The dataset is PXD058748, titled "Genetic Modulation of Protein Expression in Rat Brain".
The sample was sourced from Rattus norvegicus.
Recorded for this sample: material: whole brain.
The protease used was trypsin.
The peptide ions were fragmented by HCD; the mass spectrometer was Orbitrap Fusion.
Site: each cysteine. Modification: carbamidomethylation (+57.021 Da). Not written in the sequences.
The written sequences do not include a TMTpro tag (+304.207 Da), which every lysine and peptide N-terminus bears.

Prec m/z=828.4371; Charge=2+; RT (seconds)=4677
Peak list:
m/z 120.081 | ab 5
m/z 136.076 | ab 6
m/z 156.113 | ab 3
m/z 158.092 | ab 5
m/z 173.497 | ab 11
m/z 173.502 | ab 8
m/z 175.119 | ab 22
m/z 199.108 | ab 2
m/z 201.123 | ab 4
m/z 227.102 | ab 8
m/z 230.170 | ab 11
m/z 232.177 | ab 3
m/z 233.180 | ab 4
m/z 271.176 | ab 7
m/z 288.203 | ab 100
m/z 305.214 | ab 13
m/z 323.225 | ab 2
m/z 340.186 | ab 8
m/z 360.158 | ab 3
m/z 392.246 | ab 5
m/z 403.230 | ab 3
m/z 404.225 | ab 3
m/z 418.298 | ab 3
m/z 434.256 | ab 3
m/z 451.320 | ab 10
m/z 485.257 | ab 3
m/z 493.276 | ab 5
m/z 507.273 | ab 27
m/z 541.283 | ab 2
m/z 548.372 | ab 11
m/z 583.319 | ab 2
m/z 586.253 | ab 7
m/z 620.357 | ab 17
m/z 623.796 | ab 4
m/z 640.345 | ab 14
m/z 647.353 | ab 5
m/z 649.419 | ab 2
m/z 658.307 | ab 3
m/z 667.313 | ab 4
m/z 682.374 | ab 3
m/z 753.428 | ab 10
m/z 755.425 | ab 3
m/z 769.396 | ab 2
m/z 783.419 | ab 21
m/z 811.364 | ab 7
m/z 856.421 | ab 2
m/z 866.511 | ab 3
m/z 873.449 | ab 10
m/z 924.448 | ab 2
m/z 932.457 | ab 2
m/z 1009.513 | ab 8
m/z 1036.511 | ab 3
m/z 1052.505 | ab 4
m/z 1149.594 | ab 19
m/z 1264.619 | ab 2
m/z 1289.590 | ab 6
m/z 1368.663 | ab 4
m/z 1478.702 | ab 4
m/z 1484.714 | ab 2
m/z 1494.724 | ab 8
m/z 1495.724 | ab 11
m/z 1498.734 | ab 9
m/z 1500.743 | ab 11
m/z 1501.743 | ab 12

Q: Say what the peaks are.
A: 288.203 y2, 507.273 b2, 175.119 y1, 783.419 b4, 1149.594 y9, 620.357 b3, 305.214 intact tag, 873.449 y7, 227.102 int(PE), 340.186 int(PEL), 1009.513 b6, 586.253 int(PELMD), 271.176 y2-NH3, 136.076 Imm-Y, 392.246 b1, 647.353 y5, 158.092 y1-NH3, 1368.663 b9, 755.425 a4, 360.158 int(LMD), 403.230 y3, 1036.511 y8, 856.421 y7-NH3, 1264.619 y10, 199.108 int(PE-CO)

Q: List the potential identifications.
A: SDIYPELMDLR 0.99